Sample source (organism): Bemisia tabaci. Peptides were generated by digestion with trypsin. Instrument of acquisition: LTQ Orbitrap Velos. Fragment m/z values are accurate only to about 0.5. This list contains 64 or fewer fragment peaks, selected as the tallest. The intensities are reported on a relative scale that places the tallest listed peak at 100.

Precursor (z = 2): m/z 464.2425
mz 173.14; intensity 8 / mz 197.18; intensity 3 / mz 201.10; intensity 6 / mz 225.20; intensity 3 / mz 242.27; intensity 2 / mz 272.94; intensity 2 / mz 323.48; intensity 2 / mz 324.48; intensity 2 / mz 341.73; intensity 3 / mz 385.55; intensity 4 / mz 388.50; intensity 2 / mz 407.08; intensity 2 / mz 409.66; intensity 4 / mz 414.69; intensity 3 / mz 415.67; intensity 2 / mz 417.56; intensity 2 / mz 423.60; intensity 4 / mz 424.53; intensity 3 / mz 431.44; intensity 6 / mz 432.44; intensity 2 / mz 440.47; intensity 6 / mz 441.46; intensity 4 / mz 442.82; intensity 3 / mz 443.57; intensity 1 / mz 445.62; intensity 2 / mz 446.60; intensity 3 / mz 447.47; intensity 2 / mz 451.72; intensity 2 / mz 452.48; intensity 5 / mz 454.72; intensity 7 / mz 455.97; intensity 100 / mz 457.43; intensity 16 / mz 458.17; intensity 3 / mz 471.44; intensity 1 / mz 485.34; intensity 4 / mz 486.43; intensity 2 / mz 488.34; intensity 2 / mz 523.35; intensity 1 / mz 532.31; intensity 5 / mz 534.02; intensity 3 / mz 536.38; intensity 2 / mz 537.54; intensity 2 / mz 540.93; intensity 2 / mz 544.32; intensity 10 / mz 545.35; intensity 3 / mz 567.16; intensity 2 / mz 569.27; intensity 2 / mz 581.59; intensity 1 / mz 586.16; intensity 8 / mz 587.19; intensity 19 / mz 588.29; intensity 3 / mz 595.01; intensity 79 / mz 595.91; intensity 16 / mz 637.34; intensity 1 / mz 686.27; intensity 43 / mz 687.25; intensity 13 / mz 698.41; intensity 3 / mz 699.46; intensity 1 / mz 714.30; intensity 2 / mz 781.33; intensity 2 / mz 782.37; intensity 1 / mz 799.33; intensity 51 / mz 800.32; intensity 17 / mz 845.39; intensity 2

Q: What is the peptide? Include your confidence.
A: KLVFC[Methylthio]SGK - high, 99%

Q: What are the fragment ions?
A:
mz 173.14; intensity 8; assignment unknown / mz 197.18; intensity 3; assignment unknown / mz 201.10; intensity 6; assignment unknown / mz 225.20; intensity 3; assignment b(2)-NH3 / mz 242.27; intensity 2; assignment b(2) / mz 272.94; intensity 2; assignment unknown / mz 323.48; intensity 2; assignment unknown / mz 324.48; intensity 2; assignment unknown / mz 341.73; intensity 3; assignment unknown / mz 385.55; intensity 4; assignment unknown / mz 388.50; intensity 2; assignment unknown / mz 407.08; intensity 2; assignment unknown / mz 409.66; intensity 4; assignment unknown / mz 414.69; intensity 3; assignment unknown / mz 415.67; intensity 2; assignment unknown / mz 417.56; intensity 2; assignment unknown / mz 423.60; intensity 4; assignment unknown / mz 424.53; intensity 3; assignment unknown / mz 431.44; intensity 6; assignment unknown / mz 432.44; intensity 2; assignment unknown / mz 440.47; intensity 6; assignment unknown / mz 441.46; intensity 4; assignment unknown / mz 442.82; intensity 3; assignment unknown / mz 443.57; intensity 1; assignment unknown / mz 445.62; intensity 2; assignment unknown / mz 446.60; intensity 3; assignment unknown / mz 447.47; intensity 2; assignment unknown / mz 451.72; intensity 2; assignment unknown / mz 452.48; intensity 5; assignment unknown / mz 454.72; intensity 7; assignment unknown / mz 455.97; intensity 100; assignment unknown / mz 457.43; intensity 16; assignment unknown / mz 458.17; intensity 3; assignment unknown / mz 471.44; intensity 1; assignment unknown / mz 485.34; intensity 4; assignment unknown / mz 486.43; intensity 2; assignment unknown / mz 488.34; intensity 2; assignment unknown / mz 523.35; intensity 1; assignment unknown / mz 532.31; intensity 5; assignment unknown / mz 534.02; intensity 3; assignment unknown / mz 536.38; intensity 2; assignment unknown / mz 537.54; intensity 2; assignment unknown / mz 540.93; intensity 2; assignment unknown / mz 544.32; intensity 10; assignment unknown / mz 545.35; intensity 3; assignment unknown / mz 567.16; intensity 2; assignment unknown / mz 569.27; intensity 2; assignment unknown / mz 581.59; intensity 1; assignment unknown / mz 586.16; intensity 8; assignment unknown / mz 587.19; intensity 19; assignment y(5) / mz 588.29; intensity 3; assignment y(5) isotope / mz 595.01; intensity 79; assignment unknown / mz 595.91; intensity 16; assignment unknown / mz 637.34; intensity 1; assignment unknown / mz 686.27; intensity 43; assignment y(6) / mz 687.25; intensity 13; assignment y(6) isotope / mz 698.41; intensity 3; assignment unknown / mz 699.46; intensity 1; assignment unknown / mz 714.30; intensity 2; assignment unknown / mz 781.33; intensity 2; assignment unknown / mz 782.37; intensity 1; assignment unknown / mz 799.33; intensity 51; assignment y(7) / mz 800.32; intensity 17; assignment y(7) isotope / mz 845.39; intensity 2; assignment unknown

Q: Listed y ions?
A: y5, y6 and y7.